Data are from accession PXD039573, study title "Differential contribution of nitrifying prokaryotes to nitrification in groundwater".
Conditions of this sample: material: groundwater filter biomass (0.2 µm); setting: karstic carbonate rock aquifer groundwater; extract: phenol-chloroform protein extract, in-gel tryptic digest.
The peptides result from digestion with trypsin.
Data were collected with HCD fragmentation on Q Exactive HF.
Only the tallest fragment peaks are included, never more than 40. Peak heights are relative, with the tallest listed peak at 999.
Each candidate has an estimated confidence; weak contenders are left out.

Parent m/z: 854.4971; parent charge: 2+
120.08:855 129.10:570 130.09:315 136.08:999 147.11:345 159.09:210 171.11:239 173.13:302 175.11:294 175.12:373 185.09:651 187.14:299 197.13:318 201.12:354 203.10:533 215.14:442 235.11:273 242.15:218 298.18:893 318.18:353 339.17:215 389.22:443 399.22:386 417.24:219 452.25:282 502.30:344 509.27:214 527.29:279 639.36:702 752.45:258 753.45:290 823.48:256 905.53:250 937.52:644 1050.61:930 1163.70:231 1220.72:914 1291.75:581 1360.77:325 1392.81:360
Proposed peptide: TTLTAGILNALHLAGNK, probability 0.99
Modified residues: none
Elemental formula: C75H130N22O23
Theoretical neutral mass: 1706.9679 Da
Matched intensity: 73%
Assignments: 1050.61 = y10 | 1220.72 = y12 | 298.18 = b3-H2O | 639.36 = y6 | 185.09 = b2-H2O | 937.52 = y9 | 1291.75 = y13 | 129.10 = y1-H2O | 203.10 = b2 | 389.22 = y4 | 215.14 = internal TL | 399.22 = b4-H2O | 1392.81 = y14 | 318.18 = y3 | 147.11 = y1 | 502.30 = y5 | 197.13 = internal TL-H2O | 130.09 = y1-NH3 | 187.14 = internal TL-CO | 175.11 = a2 | 753.45 = y15(2+) | 527.29 = b6-H2O | 752.45 = y7 | 823.48 = y8 | 171.11 = internal GI | 1163.70 = y11 | 417.24 = b4 | 242.15 = internal AGI